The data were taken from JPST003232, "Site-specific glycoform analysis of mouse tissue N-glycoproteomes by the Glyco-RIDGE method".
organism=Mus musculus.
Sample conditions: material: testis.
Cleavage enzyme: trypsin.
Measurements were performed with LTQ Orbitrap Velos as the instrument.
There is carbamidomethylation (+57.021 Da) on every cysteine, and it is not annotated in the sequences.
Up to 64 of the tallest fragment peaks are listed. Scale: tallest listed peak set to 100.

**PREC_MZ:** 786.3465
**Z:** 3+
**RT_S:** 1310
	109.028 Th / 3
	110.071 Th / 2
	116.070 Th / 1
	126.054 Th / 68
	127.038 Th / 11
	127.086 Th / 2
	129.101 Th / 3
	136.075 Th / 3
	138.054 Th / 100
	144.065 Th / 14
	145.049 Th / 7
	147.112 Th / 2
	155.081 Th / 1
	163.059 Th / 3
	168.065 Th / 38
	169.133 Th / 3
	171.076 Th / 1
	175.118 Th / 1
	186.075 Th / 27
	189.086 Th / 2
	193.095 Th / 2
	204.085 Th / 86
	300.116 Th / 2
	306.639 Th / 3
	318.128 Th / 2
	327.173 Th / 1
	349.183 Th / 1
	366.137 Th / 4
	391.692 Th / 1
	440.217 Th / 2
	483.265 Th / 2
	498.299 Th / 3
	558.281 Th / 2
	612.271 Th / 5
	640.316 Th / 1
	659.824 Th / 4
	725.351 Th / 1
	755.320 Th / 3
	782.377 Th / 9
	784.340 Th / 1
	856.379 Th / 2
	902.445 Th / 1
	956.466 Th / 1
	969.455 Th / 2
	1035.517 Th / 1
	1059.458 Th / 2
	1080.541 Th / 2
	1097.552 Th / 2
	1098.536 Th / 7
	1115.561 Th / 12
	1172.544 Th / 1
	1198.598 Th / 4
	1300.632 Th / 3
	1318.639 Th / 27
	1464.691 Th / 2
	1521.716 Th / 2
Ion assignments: 147.112 (y1 +K) | 498.299 (y4 +HTL) | 189.086 (b2 +ST) | 318.128 (b3 +E) | 755.320 (b7) | 856.379 (b8 +T) | 969.455 (b9 +L) | 129.101 (y1-18) | 171.076 (b2-18) | 300.116 (b3-18) | 138.054 (oxonium HexNAc fragment) | 144.065 (oxonium HexNAc fragment) | 168.065 (oxonium HexNAc-2H2O) | 186.075 (oxonium HexNAc-H2O) | 204.085 (oxonium HexNAc) | 366.137 (oxonium HexHexNAc) | 440.217 (Y1^3) | 558.281 (Y0^2) | 659.824 (Y1^2) | 1115.561 (Y0) | 1318.639 (Y1) | 1464.691 (Y1+Fuc) | 1521.716 (Y2) | 110.071 (immonium H)
Sequence: STEVSN(+1241.45)HTLK (prob. 90%)
Chemical formula: C94H157N17O52; Monoisotopic mass: 2356.0164 Da; Precursor mass error: +0.6 ppm; Intensity explained: 69%; Bonds covered: 6 of 9; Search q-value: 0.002; Neutral mass: 2356.018 Da; Residues whose order the peaks leave open: S1-T2, V4-N6